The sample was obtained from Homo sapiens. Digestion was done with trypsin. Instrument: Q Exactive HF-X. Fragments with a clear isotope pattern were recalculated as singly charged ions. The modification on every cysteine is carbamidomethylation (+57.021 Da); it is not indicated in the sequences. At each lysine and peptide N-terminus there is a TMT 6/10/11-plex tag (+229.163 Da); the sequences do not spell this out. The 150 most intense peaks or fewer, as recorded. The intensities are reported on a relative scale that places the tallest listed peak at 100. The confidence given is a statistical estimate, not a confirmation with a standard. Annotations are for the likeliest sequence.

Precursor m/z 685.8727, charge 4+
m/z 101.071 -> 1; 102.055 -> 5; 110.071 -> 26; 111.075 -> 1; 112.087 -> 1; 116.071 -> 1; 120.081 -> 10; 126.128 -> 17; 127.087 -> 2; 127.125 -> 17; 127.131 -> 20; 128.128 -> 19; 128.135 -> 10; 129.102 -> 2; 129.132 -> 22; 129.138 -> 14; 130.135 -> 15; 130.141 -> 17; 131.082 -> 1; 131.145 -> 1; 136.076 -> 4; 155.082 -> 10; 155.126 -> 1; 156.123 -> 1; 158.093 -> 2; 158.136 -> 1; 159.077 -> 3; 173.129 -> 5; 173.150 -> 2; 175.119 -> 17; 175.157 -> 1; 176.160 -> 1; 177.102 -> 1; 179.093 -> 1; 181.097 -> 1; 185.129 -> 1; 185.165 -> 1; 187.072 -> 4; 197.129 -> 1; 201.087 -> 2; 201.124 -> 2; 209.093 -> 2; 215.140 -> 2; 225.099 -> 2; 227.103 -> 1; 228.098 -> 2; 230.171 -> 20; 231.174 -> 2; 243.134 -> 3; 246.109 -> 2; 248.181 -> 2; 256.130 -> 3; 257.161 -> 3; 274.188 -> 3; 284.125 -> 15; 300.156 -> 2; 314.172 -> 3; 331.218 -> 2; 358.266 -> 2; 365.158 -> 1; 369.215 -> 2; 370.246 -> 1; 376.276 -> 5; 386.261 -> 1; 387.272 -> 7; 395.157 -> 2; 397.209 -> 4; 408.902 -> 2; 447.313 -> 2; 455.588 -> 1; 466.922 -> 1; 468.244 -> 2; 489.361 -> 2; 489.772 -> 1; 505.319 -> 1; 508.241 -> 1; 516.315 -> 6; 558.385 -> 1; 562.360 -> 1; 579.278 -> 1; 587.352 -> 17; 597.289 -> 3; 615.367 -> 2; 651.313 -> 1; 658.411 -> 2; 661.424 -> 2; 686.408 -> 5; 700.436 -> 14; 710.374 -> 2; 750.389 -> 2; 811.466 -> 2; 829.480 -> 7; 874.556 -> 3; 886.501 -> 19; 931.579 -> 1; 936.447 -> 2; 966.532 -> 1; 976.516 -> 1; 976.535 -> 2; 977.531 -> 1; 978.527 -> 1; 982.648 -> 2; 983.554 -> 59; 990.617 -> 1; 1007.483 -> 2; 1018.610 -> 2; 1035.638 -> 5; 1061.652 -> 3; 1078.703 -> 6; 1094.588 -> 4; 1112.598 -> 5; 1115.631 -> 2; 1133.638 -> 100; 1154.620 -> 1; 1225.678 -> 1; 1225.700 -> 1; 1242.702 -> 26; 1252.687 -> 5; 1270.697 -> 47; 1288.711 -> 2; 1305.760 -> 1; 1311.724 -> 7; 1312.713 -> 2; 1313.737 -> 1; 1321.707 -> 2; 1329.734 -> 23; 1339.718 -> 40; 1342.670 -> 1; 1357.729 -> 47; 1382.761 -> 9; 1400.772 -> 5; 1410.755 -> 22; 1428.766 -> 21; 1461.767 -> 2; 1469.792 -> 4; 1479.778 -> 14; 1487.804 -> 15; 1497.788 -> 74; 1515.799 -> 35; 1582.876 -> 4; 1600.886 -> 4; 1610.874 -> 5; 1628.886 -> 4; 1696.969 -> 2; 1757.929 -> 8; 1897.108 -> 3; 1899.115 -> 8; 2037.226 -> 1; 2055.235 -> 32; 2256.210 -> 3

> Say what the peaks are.
175.12: y(1), 274.19: y(2), 387.27: y(3), 516.32: y(4), 587.35: y(5), 700.44: y(6), 829.48: y(7), 886.50: y(8), 983.55: y(9), 1112.60: y(10), 1225.68: y(11), 331.22: b(1), 874.56: b(3), 931.58: b(4), 1018.61: b(5), 1133.64: b(6), 1270.70: b(7), 1357.73: b(8), 1428.77: b(9), 1515.80: b(10), 1628.89: b(11), 1757.93: b(12), 158.09: y(1)-17, 257.16: y(2)-17, 370.25: y(3)-17, 811.47: y(7)-18, 966.53: y(9)-17, 1094.59: y(10)-18, 1115.63: b(6)-18, 1252.69: b(7)-18, 1339.72: b(8)-18, 1410.76: b(9)-18, 1497.79: b(10)-18, 1610.87: b(11)-18, 990.62: a(5), 1242.70: a(7), 1329.73: a(8), 1400.77: a(9), 1487.80: a(10), 1600.89: a(11), 127.09: internal-PG-28, 131.08: internal-SA-28, 155.08: internal-PG, 159.08: internal-SA, 173.13: internal-SL-28, 185.13: internal-LA, 187.07: internal-GE, 201.09: internal-AE, 201.12: internal-SL, 209.09: internal-EP-18, 215.14: internal-LE-28, 225.10: internal-HS, 227.10: internal-EP, 228.10: internal-SAS-18, 243.13: internal-LE, 246.11: internal-SAS, 284.13: internal-EPG, 300.16: internal-GEL, 314.17: internal-ELA, 397.21: internal-LEPG, 468.24: internal-PGELA, 597.29: internal-PGELAE, 102.06: imm. E, 110.07: imm. H, 112.09: imm. R-17, 230.17: tag ion, 126.13: reporter ion, 127.13: reporter ion, 127.13: reporter ion, 128.13: reporter ion, 128.14: reporter ion, 129.13: reporter ion, 129.14: reporter ion, 130.14: reporter ion, 130.14: reporter ion, 131.15: reporter ion, 111.08: imm. H isotope, 231.17: tag ion isotope

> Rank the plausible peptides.
TWKGSDHSASLEPGELAELVR (high)